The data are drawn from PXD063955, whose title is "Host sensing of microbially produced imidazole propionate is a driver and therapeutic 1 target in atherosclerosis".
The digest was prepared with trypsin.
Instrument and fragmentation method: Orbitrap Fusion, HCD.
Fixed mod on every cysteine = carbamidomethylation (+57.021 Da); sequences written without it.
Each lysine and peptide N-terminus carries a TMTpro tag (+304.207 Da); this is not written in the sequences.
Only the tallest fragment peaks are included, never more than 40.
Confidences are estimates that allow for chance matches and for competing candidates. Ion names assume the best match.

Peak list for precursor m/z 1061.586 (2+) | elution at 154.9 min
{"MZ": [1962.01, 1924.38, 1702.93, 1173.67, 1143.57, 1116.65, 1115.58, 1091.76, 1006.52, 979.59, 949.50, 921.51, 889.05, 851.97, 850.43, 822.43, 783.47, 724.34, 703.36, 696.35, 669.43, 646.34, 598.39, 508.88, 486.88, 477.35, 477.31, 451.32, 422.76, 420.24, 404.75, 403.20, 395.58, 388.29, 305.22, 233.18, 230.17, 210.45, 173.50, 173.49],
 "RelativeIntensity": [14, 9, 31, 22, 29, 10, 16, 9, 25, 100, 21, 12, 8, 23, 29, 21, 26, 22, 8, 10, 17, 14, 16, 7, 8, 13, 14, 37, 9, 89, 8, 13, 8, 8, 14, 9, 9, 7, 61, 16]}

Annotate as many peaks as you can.
y1 451.32 | y2 598.39 | y3 669.43 | y4 783.47 | y6 979.59 | y7 1116.65 | y8 1173.67 | y13 1702.93 | y13++ 851.97 | b1 420.24 | b3 646.34 | b4 703.36 | b5 850.43 | b6 949.50 | b7 1006.52 | b8 1143.57 | a5 822.43 | a6 921.51 | intact tag 305.22

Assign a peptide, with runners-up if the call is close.
DPEGFVGHPVNAFK
Probability: 99%